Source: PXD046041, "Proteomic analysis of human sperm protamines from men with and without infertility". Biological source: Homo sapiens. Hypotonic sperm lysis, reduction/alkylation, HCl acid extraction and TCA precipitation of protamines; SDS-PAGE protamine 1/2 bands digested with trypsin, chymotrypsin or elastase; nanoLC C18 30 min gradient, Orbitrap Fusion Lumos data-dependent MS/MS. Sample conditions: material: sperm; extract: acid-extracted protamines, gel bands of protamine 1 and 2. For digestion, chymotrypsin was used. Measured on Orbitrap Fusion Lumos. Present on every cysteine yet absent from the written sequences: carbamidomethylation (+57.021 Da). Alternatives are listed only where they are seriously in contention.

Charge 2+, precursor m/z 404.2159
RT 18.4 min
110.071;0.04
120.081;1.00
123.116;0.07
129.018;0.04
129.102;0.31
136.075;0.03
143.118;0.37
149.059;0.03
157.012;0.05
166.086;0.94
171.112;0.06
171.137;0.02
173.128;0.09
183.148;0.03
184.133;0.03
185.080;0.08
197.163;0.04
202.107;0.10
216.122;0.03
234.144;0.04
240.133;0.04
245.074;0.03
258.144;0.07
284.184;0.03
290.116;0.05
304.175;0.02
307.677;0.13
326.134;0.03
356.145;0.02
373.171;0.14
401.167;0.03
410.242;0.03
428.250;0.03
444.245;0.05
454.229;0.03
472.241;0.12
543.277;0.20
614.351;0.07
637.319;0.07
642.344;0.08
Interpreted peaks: [(166.086, "y1+"), (258.144, "b2+"), (428.250, "b4+"), (543.277, "b5+"), (642.344, "b6+"), (240.133, "b2-H2O+"), (410.242, "b4-H2O+"), (614.351, "a6+"), (143.118, "internal-LG-CO"), (171.112, "internal-LG"), (120.081, "imm(F)")]
Likeliest peptide: KELGDVF - 0.80